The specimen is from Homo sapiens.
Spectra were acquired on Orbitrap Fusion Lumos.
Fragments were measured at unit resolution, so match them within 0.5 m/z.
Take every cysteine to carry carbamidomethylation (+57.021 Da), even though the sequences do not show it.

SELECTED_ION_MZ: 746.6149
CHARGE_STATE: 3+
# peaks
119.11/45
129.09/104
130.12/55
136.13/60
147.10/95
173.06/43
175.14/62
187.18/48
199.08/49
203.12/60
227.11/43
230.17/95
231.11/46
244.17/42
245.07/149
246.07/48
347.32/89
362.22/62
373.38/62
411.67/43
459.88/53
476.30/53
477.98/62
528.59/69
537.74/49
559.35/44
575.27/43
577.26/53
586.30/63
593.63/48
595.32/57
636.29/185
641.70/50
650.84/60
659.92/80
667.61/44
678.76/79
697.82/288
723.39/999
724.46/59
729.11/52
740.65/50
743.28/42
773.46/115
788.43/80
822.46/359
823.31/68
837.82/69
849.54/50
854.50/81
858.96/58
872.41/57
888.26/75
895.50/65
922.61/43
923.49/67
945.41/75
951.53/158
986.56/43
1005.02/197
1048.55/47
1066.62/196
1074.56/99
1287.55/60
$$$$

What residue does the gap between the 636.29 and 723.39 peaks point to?
Observed difference: 87.10. Matching residue: serine (S). Residue mass: 87.03.

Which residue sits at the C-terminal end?
That is lysine (K).

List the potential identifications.
DSDKES(ph)EDGEDEVSCETVK (prob. 95%)

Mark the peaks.
147.10: y1
347.32: y3
476.30: y4
636.29: y5
723.39: y6
362.22: y6++
822.46: y7
951.53: y8
1066.62: y9
203.12: b2
575.27: b5
1287.55: b11
129.09: y1-H2O
1048.55: y9-H2O
773.46: b7-H3PO4
945.41: b9-H3PO4
1074.56: b10-H3PO4
537.74: b10-H3PO4++
595.32: b11-H3PO4++
659.92: b12-H3PO4++
175.14: a2
724.46: y6 isotope

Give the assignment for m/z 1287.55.
It is b11 at m/z 1287.55: the first 11 residues (DSDKESEDGED), charge 1+.

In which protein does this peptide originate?
Regulator of microtubule dynamics protein 3 (RMDN3, Q96TC7), residues 188 to 206.

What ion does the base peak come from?
m/z 723.39 = y6; the last 6 residues (SCETVK), charge 1+.

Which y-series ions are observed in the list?
y1, y3, y4, y5, y6, y7, y8 and y9.